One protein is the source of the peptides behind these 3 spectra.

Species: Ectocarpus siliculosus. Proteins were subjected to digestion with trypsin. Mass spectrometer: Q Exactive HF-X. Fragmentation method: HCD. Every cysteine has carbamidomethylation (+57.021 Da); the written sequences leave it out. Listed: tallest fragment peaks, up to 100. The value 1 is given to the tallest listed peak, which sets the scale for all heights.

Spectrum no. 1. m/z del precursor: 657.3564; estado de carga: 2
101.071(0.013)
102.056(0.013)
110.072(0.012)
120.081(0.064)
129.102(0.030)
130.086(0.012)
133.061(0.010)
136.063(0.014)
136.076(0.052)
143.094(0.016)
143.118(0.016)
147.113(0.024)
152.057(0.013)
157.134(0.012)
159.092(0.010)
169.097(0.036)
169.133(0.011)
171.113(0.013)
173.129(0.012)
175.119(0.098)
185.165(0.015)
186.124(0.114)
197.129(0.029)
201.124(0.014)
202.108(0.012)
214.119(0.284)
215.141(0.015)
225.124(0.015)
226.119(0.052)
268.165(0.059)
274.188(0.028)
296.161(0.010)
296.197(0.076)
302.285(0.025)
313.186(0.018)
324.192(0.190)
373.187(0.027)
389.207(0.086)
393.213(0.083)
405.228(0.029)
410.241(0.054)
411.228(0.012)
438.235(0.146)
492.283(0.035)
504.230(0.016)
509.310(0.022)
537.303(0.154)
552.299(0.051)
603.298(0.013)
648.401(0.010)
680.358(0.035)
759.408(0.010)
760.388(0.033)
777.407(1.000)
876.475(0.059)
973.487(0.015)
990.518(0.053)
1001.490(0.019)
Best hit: [-17.0265]-QLVNVPQFMVR
P(correct): 99%
Competing matches: nothing close
Annotated peaks: {"101.071": "imm(Q)", "120.081": "imm(F)", "175.119": "y(1)", "186.124": "int(VN-CO)", "197.129": "a(2)", "214.119": "int(VN)", "225.124": "b(2)", "226.119": "int(PQ)", "274.188": "y(2)", "296.197": "a(3)", "313.186": "int(VNV)", "324.192": "b(3)", "373.187": "int(PQF)", "389.207": "y(6)^2", "405.228": "y(3)", "410.241": "a(4)", "438.235": "b(4)", "504.230": "int(PQFM)", "509.310": "a(5)", "537.303": "b(5)", "552.299": "y(4)", "603.298": "int(PQFMV)", "680.358": "y(5)", "760.388": "y(6)-NH3", "777.407": "y(6)", "876.475": "y(7)", "973.487": "y(8)-NH3", "990.518": "y(8)"}

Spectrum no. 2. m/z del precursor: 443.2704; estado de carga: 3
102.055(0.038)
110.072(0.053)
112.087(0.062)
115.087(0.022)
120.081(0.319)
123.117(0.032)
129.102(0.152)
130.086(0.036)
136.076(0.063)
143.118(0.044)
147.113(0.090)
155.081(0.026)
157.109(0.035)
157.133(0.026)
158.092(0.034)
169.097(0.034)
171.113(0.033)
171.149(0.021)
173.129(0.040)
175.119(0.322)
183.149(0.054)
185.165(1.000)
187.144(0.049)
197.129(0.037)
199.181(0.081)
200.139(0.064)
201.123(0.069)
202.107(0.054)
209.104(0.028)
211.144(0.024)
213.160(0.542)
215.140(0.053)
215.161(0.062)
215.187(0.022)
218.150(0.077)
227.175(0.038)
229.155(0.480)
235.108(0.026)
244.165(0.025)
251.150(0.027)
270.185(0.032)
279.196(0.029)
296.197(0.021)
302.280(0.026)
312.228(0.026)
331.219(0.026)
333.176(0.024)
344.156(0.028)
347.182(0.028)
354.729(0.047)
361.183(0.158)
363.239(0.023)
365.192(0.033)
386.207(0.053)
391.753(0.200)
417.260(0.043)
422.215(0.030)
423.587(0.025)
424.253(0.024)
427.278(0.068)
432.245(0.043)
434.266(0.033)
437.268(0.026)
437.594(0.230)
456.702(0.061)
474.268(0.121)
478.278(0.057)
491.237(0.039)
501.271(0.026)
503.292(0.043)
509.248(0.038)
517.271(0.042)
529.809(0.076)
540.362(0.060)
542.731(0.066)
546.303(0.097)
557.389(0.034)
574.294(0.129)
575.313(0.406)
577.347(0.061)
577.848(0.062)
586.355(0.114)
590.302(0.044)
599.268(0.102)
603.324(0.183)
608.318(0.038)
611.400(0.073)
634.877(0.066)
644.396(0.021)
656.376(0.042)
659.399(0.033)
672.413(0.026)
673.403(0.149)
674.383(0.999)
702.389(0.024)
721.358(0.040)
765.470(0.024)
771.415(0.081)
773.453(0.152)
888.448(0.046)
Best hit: RLFEGPALLRR
P(correct): 99%
Competing matches: nothing close
Annotated peaks: {"102.055": "imm(E)", "112.087": "imm(R-NH3)", "120.081": "imm(F)", "157.109": "y(1)-H2O", "158.092": "y(1)-NH3", "175.119": "y(1)", "279.196": "y(4)^2", "331.219": "y(2)", "354.729": "y(6)-NH3^2", "363.239": "y(6)^2", "386.207": "b(7)^2", "391.753": "y(7)^2", "417.260": "b(3)", "427.278": "y(3)-NH3", "437.268": "precursor-H2O^3", "437.594": "precursor-NH3^3", "529.809": "y(9)^2", "540.362": "y(4)-NH3", "546.303": "b(4)", "557.389": "y(4)", "577.347": "b(10)^2", "577.848": "b(10)^2 isotope", "586.355": "y(10)^2", "603.324": "b(5)", "611.400": "y(5)-NH3", "765.470": "y(7)-NH3", "771.415": "b(7)"}

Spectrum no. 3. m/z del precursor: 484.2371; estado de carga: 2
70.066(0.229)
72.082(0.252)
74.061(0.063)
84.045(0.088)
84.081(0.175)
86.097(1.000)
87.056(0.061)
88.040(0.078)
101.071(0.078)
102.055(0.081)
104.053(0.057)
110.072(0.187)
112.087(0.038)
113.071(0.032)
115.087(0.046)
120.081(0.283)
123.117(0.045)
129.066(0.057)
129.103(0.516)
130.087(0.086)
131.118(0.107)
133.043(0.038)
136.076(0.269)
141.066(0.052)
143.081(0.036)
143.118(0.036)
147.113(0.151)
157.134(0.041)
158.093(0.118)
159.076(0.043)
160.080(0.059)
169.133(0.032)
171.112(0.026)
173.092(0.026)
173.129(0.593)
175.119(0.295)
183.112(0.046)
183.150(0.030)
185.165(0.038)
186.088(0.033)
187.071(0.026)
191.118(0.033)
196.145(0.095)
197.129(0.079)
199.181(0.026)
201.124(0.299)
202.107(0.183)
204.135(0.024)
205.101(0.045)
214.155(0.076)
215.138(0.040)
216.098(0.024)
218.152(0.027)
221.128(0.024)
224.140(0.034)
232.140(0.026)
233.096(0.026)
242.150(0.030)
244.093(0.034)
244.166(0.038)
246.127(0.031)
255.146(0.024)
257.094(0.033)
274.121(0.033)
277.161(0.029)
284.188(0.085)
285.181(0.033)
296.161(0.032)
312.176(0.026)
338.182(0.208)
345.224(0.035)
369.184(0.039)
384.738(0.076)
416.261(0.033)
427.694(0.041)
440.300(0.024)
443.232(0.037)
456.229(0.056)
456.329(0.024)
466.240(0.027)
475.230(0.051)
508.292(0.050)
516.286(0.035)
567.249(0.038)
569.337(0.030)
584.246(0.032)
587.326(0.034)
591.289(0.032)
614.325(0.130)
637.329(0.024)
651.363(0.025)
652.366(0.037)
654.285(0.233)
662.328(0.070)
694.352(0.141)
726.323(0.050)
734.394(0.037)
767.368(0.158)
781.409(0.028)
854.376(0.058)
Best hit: LCGEYGLR
P(correct): 99%
Competing matches: nothing close
Annotated peaks: {"84.045": "imm(E-H2O)", "86.097": "imm(L/I)", "102.055": "imm(E)", "112.087": "imm(R-NH3)", "133.043": "imm(C(cam))", "136.076": "imm(Y)", "158.093": "y(1)-NH3", "175.119": "y(1)", "246.127": "a(2)", "274.121": "b(2)", "345.224": "y(3)", "427.694": "y(7)^2", "475.230": "precursor-H2O^2", "508.292": "y(4)", "637.329": "y(5)", "694.352": "y(6)", "854.376": "y(7)"}

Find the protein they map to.
Uncharacterized protein (Esi_0000_0368, D8LBC1).

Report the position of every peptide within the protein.
LCGEYGLR (32-39), RLFEGPALLRR (71-81), QLVNVPQFMVR (141-151).

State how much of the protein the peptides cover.
Residue count: 30 covered of 194 total (15%).